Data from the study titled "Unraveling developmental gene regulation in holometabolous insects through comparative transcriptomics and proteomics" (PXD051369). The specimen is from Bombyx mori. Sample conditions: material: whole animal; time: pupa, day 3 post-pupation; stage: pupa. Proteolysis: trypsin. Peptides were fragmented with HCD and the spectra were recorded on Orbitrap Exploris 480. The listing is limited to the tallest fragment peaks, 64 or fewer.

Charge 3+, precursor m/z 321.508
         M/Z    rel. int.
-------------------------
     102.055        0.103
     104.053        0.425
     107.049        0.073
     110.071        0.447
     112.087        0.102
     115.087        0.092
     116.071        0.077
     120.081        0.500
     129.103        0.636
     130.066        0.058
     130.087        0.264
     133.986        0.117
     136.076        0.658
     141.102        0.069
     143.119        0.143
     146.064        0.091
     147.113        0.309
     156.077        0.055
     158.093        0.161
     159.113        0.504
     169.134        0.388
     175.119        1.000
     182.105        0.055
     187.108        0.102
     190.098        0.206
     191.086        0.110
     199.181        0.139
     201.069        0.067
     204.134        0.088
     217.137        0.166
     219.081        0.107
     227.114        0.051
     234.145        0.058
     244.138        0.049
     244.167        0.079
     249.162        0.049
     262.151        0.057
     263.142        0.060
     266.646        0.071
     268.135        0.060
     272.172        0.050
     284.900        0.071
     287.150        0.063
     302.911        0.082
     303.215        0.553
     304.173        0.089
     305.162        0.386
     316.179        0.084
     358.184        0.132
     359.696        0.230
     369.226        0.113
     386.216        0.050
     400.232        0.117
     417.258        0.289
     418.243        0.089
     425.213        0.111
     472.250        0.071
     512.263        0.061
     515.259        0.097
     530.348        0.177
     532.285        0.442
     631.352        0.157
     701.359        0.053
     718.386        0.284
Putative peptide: LMSVNDKR
Match confidence: confident
Matched intensity: 36%; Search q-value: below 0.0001; Precursor neutral mass: 961.502 Da; Residues whose order the peaks leave open: none
Explained peaks:
* 104.053 = imm(M)
* 112.087 = imm(R-17)
* 158.093 = y1-17
* 175.119 = y1
* 217.137 = a2
* 266.646 = y4^2+
* 303.215 = y2
* 304.173 = a3
* 316.179 = y5^2+
* 359.696 = y6^2+
* 400.232 = y3-18
* 418.243 = y3
* 425.213 = y7^2+
* 515.259 = y4-17
* 532.285 = y4
* 631.352 = y5
* 701.359 = y6-17
* 718.386 = y6